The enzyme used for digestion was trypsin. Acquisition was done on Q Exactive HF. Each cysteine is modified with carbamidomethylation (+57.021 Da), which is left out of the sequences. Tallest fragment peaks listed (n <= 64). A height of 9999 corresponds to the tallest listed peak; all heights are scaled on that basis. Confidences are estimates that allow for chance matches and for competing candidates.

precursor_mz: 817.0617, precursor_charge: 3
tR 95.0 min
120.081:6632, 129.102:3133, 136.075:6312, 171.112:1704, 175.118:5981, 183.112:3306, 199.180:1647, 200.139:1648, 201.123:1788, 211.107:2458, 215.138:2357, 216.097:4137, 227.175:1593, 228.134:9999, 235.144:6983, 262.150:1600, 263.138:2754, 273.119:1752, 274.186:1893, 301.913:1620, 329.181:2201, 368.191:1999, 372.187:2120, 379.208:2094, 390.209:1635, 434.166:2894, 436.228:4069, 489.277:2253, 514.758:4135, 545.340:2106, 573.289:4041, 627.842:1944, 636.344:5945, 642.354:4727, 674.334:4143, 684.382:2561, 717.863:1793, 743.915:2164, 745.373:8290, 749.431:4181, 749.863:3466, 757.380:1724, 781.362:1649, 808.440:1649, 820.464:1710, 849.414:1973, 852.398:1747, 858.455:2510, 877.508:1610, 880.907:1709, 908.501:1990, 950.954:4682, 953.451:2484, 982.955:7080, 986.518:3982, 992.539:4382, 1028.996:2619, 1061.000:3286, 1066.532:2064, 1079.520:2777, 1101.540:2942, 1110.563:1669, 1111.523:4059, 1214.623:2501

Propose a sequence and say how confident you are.
#1 INTGVGFFDHM(ox)LDQIATHGGFR: 99%

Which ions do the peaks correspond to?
{"120.081": "immonium F", "175.118": "y1", "200.139": "a2", "211.107": "b2-NH3", "216.097": "int(NT)", "228.134": "b2", "273.119": "int(NTG)", "329.181": "b3", "368.191": "b4-H2O", "372.187": "int(NTGV)", "379.208": "y3", "436.228": "y4", "573.289": "y5", "674.334": "y6", "717.863": "y13-CH4SO²⁺", "745.373": "y7", "749.863": "y13²⁺", "858.455": "y8", "880.907": "y15²⁺", "950.954": "y17-CH4SO²⁺", "982.955": "y17²⁺", "986.518": "y9", "1028.996": "y19-CH4SO²⁺", "1061.000": "y19²⁺", "1079.520": "y20-CH4SO²⁺", "1101.540": "y10", "1111.523": "y20²⁺", "1214.623": "y11"}